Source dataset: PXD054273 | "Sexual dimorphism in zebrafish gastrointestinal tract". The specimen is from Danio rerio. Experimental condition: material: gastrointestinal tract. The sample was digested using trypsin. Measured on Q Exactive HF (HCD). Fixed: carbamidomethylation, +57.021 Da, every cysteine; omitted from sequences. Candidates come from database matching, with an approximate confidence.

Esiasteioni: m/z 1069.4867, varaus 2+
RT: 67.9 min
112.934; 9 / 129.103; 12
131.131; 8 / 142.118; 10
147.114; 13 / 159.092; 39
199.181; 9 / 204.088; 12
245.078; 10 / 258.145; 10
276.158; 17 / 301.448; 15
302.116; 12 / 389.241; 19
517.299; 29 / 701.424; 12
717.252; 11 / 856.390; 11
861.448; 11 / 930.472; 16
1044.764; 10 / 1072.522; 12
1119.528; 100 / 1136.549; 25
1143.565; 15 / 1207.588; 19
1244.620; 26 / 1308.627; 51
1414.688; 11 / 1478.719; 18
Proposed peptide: DEWDNGLTAM(+15.99)QCALQLEK
Estimated confidence: 90%
Alternatives: none
Chemical formula: C89H140N24O33S2 | Precursor error: +6.2 ppm | Backbone bonds with an ion: 11 of 17 | Protein: Ferritin (fthl27, Q6DHT8) | Observed mass: 2136.959 Da
Peak assignments: 129.103 -> y1-H2O; 147.114 -> y1; 159.092 -> W immonium; 245.078 -> b2; 258.145 -> y2-H2O; 276.158 -> y2; 302.116 -> int WD; 389.241 -> y3; 517.299 -> y4; 701.424 -> y6; 717.252 -> b6; 861.448 -> y7; 1119.528 -> y9-NH3; 1136.549 -> y9; 1207.588 -> y10; 1308.627 -> y11